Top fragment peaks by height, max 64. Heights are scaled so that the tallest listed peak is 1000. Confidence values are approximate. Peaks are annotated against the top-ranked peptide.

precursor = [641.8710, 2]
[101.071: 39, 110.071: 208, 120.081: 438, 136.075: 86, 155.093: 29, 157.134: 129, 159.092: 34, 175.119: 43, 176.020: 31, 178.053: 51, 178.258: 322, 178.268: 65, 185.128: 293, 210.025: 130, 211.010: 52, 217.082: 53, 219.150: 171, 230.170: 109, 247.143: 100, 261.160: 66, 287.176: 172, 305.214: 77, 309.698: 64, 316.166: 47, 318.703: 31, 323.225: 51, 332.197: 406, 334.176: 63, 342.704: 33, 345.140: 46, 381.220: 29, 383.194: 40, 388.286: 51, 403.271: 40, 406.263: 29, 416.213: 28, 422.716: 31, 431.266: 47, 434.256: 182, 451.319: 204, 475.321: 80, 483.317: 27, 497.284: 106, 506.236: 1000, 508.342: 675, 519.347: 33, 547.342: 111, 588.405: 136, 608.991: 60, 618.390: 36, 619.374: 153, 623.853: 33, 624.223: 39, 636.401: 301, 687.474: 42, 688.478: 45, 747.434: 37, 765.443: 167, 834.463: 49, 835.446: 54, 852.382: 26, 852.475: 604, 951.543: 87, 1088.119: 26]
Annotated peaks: 451.319 y1 +K[TMTpro]; 508.342 y2 +G; 636.401 y3 +Q; 765.443 y4 +E; 852.475 y5 +S; 951.543 y6 +V; 185.128 b2 +AL; 332.197 b3 +F; 431.266 b4 +V; 618.390 y3-H2O; 619.374 y3-NH3; 747.434 y4-H2O; 834.463 y5-H2O; 835.446 y5-NH3; 157.134 a2; 403.271 a4; 217.082 int SE; 219.150 int FV-CO; 247.143 int FV; 261.160 int LF; 316.166 int FVS-H2O; 334.176 int FVS; 345.140 int SEQ; 101.071 immonium Q; 120.081 immonium F; 305.214 intact tag
Top candidate: ALFVSEQGK[TMTpro]
Reliability: near certain, 99%
Lower-ranked matches: none
Formula: C52[13C]7H96N12[15N]2O17; Cleavages seen: 7 of 8; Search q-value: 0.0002; Neutral mass: 1281.727 Da

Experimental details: Origin (species): Mus musculus. Protein cleavage by trypsin. The instrument in this experiment was Orbitrap Fusion Lumos; ions were fragmented by HCD.